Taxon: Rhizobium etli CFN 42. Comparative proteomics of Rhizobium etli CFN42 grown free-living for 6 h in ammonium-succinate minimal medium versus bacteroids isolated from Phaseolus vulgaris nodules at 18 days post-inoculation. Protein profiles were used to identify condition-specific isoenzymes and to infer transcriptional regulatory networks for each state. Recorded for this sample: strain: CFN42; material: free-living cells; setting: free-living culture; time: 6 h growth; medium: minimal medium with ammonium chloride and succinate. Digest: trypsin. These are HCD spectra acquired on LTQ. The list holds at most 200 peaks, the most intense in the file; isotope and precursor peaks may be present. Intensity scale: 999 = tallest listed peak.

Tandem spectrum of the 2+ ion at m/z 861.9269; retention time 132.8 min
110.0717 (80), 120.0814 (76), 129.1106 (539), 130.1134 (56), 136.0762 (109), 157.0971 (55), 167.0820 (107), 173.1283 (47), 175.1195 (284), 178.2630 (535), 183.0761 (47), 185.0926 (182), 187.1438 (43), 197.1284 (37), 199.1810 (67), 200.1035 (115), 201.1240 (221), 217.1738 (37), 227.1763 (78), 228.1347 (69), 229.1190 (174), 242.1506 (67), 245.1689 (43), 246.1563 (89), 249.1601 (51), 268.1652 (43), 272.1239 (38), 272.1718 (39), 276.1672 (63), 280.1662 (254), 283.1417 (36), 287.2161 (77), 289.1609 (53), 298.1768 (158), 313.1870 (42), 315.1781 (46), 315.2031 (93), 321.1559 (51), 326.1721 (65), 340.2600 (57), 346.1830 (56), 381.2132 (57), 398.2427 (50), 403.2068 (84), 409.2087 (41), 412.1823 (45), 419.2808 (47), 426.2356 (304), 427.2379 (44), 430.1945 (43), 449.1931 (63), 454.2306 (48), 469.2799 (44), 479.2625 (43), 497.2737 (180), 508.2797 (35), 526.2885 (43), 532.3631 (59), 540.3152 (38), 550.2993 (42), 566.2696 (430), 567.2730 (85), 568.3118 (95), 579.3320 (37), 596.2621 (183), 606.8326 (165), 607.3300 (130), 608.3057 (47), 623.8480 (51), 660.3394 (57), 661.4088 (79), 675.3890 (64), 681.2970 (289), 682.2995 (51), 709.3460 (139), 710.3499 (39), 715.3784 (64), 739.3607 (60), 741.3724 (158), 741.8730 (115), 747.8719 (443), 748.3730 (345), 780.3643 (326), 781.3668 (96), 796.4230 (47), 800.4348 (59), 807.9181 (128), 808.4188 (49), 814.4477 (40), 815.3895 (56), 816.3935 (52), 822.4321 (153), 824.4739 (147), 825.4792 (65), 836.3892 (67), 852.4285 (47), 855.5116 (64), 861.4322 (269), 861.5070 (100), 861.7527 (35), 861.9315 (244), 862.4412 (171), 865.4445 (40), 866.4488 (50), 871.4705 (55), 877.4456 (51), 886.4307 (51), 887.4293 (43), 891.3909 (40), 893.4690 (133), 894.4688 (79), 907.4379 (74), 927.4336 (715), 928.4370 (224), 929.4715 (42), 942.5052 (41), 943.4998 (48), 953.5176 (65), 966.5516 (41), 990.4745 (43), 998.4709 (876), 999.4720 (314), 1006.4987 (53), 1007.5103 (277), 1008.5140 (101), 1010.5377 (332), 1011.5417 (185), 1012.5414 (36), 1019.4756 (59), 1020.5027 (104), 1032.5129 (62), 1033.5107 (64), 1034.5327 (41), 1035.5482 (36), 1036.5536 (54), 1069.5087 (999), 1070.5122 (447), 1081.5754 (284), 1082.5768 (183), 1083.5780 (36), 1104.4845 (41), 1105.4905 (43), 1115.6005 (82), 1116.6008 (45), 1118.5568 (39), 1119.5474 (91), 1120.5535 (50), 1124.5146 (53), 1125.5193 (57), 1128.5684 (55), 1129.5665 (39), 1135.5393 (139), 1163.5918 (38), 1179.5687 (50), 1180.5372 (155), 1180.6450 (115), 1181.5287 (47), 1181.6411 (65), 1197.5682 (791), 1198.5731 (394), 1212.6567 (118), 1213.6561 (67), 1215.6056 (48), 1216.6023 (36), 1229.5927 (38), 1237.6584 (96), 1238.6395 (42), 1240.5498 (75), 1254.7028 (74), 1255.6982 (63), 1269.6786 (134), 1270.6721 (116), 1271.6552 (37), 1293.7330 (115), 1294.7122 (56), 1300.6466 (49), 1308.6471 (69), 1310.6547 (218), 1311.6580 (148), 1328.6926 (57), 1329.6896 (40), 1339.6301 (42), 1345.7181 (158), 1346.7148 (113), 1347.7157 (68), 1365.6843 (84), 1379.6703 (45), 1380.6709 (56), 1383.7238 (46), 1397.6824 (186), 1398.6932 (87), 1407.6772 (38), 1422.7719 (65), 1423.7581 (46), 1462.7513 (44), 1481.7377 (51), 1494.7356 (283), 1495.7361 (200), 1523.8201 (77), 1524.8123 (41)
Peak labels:
120.0814  immonium F
136.0762  immonium Y
157.0971  PS-CO internal
167.0820  PS-H2O internal
175.1195  y1
185.0926  PS internal
200.1035  QA internal
201.1240  a2
229.1190  b2
242.1506  LQ internal
289.1609  y2
298.1768  a3
313.1870  LQA internal
326.1721  b3
346.1830  y3
403.2068  y4
426.2356  PSLQ internal
427.2379  PSLQ internal isotope
497.2737  PSLQA internal
508.2797  b5-H2O
526.2885  b5
566.2696  y5
567.2730  y5 isotope
568.3118  PSLQAA internal
681.2970  y6
682.2995  y6 isotope
739.3607  y14-NH3^2
747.8719  y14^2
748.3730  y14^2 isotope
780.3643  y7
781.3668  y7 isotope
796.4230  b8
861.9315  p^2
927.4336  y8
928.4370  y8 isotope
998.4709  y9
999.4720  y9 isotope
1069.5087  y10
1070.5122  y10 isotope
1180.5372  y11-NH3
1197.5682  y11
1198.5731  y11 isotope
1310.6547  y12
1311.6580  y12 isotope
1379.6703  y13-H2O
1380.6709  y13-H2O isotope
1397.6824  y13
1398.6932  y13 isotope
1494.7356  y14
1495.7361  y14 isotope
Interpretation: VEPSLQAAFVDYGGNR (confident)
Modifications: none | Calculated mass: 1721.8373 Da | Mass error: +1.1 ppm | Bonds covered: 14 of 15 | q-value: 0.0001 | Protein match: Ribonuclease E (rne, Q2K9P2) | Protein's organism: Rhizobium etli